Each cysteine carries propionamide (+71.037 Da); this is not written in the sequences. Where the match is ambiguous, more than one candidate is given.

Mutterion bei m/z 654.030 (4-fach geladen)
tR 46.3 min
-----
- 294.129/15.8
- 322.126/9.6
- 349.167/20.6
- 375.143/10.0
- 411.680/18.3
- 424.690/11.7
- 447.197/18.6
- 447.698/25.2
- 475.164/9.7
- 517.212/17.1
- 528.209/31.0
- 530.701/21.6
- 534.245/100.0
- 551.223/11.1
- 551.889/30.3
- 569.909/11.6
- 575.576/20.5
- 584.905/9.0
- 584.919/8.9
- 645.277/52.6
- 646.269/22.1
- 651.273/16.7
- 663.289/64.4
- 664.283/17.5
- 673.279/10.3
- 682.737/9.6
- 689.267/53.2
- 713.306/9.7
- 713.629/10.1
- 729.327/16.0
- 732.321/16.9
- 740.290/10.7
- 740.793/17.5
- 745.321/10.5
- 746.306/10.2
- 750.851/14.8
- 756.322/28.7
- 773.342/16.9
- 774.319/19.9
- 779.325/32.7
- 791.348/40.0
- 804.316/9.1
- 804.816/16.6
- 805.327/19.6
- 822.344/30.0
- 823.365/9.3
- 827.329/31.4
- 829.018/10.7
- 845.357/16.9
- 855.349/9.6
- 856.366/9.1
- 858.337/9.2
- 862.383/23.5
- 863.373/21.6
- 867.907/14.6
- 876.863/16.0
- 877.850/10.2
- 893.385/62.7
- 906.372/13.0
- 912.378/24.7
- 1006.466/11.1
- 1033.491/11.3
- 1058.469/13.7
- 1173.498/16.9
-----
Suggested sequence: CFEKNEAIQAAHDAVAQEGQCR with an iron(III) ion in place of three protons (+52.911 Da) (unlocalised) (0.40)
Precursor neutral mass: 2612.091 Da
Peak assignments:
mz,ion
349.17,y2
534.25,y4
663.29,y5
791.35,y6
862.38,y7
740.29,y13^2+
804.32,y14^2+
322.13,b2
822.34,b6
411.68,b6^2+
893.39,b7
447.20,b7^2+
1006.47,b8
517.21,y4-17
645.28,y5-18
646.27,y5-17
773.34,y6-18
774.32,y6-17
845.36,y7-17
805.33,b6-17
294.13,a2
740.79,y13^2+ isotope
804.82,y14^2+ isotope

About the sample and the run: This one is from Homo sapiens. Sample conditions: material: cerebral cortex; clinical group: Alzheimer disease; extract: sarkosyl-insoluble fraction. Enzyme: trypsin. For these measurements the instrument was timsTOF Pro.